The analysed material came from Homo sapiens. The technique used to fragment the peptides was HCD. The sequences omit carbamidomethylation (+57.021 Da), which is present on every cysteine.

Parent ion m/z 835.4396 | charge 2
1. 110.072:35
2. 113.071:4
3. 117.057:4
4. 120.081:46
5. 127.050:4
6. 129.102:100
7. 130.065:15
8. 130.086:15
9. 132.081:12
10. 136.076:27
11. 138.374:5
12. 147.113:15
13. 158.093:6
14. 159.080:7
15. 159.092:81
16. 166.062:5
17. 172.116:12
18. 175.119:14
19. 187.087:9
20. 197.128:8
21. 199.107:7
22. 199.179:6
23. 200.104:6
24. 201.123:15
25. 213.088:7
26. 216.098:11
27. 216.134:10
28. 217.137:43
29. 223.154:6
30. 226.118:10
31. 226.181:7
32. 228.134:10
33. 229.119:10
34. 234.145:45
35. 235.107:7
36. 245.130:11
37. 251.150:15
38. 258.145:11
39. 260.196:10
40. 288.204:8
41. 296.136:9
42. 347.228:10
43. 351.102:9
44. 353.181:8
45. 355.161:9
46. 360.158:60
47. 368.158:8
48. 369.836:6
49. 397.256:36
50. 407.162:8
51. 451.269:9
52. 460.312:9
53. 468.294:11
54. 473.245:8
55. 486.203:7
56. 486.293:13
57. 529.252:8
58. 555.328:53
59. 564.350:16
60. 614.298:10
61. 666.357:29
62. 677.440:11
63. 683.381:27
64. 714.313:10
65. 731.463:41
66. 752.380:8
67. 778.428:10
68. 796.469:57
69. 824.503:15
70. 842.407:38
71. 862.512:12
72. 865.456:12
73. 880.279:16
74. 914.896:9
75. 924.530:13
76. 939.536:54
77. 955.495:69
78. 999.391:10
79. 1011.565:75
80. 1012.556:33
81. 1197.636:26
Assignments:
m/z 110.07: H immonium
m/z 129.10: y1-H2O
m/z 130.09: y1-NH3
m/z 147.11: y1
m/z 159.09: W immonium
m/z 217.14: a2
m/z 245.13: b2
m/z 260.20: y2
m/z 296.14: int. SAH
m/z 360.16: b3
m/z 397.26: y3
m/z 451.27: y4-NH3
m/z 468.29: y4
m/z 473.25: b4
m/z 555.33: y5
m/z 666.36: y6-NH3
m/z 683.38: y6
m/z 796.47: y7
m/z 924.53: y8
m/z 1011.57: y9
m/z 1197.64: y10
Leading candidate: MIDIWSQLQSAHLK
Estimated probability: 0.99
Mods: none
Molecular formula: C75H120N20O21S
Explained intensity: 46%
Cleavages seen: 12 of 13
Source protein: N-acetyllactosaminide beta-1,3-N-acetylglucosaminyltransferase 2 (B3GNT2, Q9NY97)
Position in protein: 383-396
Taxon: Homo sapiens
Residues whose order the peaks leave open: M1-I2